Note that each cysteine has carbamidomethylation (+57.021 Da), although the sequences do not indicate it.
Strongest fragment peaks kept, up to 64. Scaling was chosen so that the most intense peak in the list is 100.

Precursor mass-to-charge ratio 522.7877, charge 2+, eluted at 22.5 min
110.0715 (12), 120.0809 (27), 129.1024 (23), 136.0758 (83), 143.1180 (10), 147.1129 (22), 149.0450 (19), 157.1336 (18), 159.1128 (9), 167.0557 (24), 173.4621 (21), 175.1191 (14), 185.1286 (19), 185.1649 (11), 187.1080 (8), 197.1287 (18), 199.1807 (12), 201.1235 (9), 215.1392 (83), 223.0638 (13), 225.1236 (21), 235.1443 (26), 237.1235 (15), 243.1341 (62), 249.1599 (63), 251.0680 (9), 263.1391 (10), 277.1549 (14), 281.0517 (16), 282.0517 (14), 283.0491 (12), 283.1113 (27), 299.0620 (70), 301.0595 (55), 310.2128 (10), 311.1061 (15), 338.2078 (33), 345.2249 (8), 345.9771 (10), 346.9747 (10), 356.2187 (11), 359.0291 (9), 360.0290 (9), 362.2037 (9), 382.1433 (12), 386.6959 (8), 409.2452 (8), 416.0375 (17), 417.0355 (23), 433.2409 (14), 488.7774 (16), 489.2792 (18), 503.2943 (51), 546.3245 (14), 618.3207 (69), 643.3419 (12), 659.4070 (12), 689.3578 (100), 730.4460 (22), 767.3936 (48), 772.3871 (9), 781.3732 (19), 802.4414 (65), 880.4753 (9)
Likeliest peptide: ELLADGTVAR
How sure: 98%
Modified residues: none; Chemical formula: C44H77N13O16; Monoisotopic mass: 1043.5611 Da; Matched intensity: 34%; Bonds covered: 6 of 9; Stretches of unproven order: E1-L2, G6-T7, V8-A9
Annotated peaks: 175.12 y1+; 215.14 a2+; 225.12 b2-H2O+; 243.13 b2+; 338.21 b3-H2O+; 345.22 y3+; 356.22 b3+; 409.25 b4-H2O+; 503.29 y5+; 618.32 y6+; 689.36 y7+; 802.44 y8+

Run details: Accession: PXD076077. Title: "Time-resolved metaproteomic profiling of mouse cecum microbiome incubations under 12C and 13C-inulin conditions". Digestion of the proteins employed trypsin. The fragmentation method was HCD, and the measurements were made on Orbitrap Fusion.